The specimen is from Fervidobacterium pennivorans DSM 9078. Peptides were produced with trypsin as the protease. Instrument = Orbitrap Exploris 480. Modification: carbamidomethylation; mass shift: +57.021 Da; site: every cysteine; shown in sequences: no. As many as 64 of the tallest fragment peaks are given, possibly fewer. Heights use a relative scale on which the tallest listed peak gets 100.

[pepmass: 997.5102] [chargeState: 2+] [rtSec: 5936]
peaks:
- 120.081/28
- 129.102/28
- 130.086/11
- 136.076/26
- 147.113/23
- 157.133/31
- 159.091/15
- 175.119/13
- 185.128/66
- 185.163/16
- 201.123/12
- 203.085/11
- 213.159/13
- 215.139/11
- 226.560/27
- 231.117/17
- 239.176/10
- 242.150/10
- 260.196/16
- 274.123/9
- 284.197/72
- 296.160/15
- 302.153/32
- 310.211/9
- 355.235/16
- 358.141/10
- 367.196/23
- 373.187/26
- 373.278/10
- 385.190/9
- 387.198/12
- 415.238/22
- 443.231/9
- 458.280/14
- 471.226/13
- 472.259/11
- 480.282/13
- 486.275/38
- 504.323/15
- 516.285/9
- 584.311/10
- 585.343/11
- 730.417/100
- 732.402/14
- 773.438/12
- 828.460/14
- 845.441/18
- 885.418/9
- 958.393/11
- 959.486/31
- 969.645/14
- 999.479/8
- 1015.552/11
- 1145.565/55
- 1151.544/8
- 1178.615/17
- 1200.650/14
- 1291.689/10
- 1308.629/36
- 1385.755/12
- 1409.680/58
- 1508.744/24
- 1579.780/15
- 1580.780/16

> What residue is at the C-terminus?
K (lysine).

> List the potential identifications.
{"AIVMAVTYWNDPEMLLK": "99%"}

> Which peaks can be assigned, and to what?
730.42 -> y6; 284.20 -> b3; 185.13 -> b2; 1409.68 -> y11; 1145.57 -> y9; 486.28 -> b5; 1308.63 -> y10; 302.15 -> VMA internal; 959.49 -> y8; 157.13 -> a2; 129.10 -> y1-H2O; 136.08 -> imm(Y); 1508.74 -> y12; 147.11 -> y1; 415.24 -> b4; 845.44 -> y7; 231.12 -> VM internal; 185.16 -> IV-CO internal; 1580.78 -> y13 M+1; 260.20 -> y2; 159.09 -> imm(W); 1579.78 -> y13; 504.32 -> y4; 458.28 -> a5; 213.16 -> IV internal; 471.23 -> PEML internal; 201.12 -> VT internal; 203.09 -> MA internal; 585.34 -> b6; 130.09 -> y1-NH3; 373.28 -> y3; 358.14 -> PEM internal; 584.31 -> PEMLL internal

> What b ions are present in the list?
b2, b3, b4, b5 and b6.

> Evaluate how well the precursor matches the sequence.
Theoretical m/z = 997.5099, thus error = +0.3 ppm.

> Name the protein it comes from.
Pyridoxal 5'-phosphate synthase subunit PdxS (pdxS, H9UEX8), residues 249 to 265.